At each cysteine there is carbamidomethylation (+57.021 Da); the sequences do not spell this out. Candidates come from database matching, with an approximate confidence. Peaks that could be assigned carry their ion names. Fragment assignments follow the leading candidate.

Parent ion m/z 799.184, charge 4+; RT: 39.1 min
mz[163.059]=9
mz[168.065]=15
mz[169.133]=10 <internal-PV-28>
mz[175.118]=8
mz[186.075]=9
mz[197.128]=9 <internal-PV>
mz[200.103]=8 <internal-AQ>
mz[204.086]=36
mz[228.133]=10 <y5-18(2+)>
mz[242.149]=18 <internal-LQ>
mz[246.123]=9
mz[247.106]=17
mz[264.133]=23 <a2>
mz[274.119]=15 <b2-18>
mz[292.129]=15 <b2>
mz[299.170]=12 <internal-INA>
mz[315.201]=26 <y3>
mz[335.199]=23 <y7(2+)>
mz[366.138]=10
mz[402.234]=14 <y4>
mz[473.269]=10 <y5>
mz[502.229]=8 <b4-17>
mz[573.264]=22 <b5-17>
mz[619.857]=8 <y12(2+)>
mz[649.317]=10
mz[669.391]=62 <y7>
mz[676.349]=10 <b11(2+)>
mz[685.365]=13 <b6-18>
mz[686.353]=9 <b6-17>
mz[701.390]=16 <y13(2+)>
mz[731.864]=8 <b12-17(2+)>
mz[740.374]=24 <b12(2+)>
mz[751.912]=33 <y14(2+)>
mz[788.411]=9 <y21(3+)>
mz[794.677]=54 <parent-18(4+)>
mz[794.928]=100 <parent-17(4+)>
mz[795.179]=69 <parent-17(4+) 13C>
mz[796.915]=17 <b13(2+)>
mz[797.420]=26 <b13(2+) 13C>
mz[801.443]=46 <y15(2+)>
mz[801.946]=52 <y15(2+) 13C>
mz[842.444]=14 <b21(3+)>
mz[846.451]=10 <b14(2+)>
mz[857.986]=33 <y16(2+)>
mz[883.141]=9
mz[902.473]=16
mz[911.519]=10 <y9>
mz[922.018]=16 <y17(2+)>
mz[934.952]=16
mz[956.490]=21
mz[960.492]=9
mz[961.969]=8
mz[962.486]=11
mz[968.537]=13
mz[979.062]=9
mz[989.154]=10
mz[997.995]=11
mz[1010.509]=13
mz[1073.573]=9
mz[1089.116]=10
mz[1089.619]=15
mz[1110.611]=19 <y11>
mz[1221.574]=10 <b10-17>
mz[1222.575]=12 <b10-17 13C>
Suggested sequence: QYINAIKDYELQLVTYKAQLEPVASPAK (confident)
Calculated monoisotopic mass: 3192.7071 Da | Intensity explained: 75% | Bond coverage: 14 of 27 | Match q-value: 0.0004 | Neutral mass: 3192.707 Da | Residues whose order the peaks leave open: Q1-Y2, I3-K7, D8-L11, A18-Q19, L20-E21, P22-V23, P26-K28

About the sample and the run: Peptides were generated by digestion with trypsin. The fragmentation method was HCD.